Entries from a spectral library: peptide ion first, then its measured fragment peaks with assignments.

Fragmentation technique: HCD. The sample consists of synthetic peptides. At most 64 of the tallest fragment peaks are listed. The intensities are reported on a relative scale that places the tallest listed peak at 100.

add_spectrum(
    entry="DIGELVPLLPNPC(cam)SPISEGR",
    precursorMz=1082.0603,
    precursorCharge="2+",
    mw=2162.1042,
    peaks=[
    (1536.786,100,"y14"),
    (1213.562,92,"y11"),
    (415.182,39,"b4"),
    (300.156,34,"int. IGE"),
    (528.267,25,"b5"),
    (1002.465,25,"y9"),
    (211.144,18,"int. PL"),
    (201.124,12,"a2"),
    (324.229,12,"int. PLL"),
    (229.117,10,"b2"),
    (1326.644,10,"y12"),
    (183.149,10,"int. PL-CO"),
    (514.250,10),
    (187.070,9,"int. GE"),
    (500.271,9,"a5"),
    (243.116,9),
    (399.222,8,"int. GELV"),
    (232.140,8,"y2"),
    (439.251,8),
    (658.351,8,"y6"),
    (469.231,8),
    (286.140,7,"b3"),
    (1635.852,7,"y15"),
    (328.184,7),
    (627.338,7,"b6"),
    (501.736,6),
    (1519.763,6,"y14-NH3"),
    (397.169,6,"b4-H2O"),
    (745.378,6,"y7"),
    (607.288,6,"y11^2"),
    (387.187,5,"a4"),
    (599.335,5,"a6"),
    (510.258,5,"b5-H2O"),
    (724.402,4),
    (738.401,4),
    (413.236,4,"int. IGEL"),
    (1196.546,4,"y11-NH3"),
    (591.357,4),
    (368.214,4),
    (212.101,4,"int. PN"),
    (664.327,4,"y12^2 iso1"),
    (175.118,4,"y1"),
    (448.215,4,"y4"),
    (663.825,3,"y12^2"),
    (852.496,3),
    (178.224,3),
    (851.483,3),
    (441.233,3),
    (1116.502,3,"y10"),
    (720.401,3),
    (582.308,3),
    (310.212,3,"int. LVP"),
    (328.147,3),
    (213.159,3,"int. LV"),
    (369.175,3),
    (482.259,3),
    (1387.613,3),
    (985.450,3,"y9-NH3"),
    (371.225,3),
    (695.408,3),
    (1063.612,3),
    (347.868,3),
    (486.260,3),
    (136.075,3)
]
)
Match confidence: confident, 99%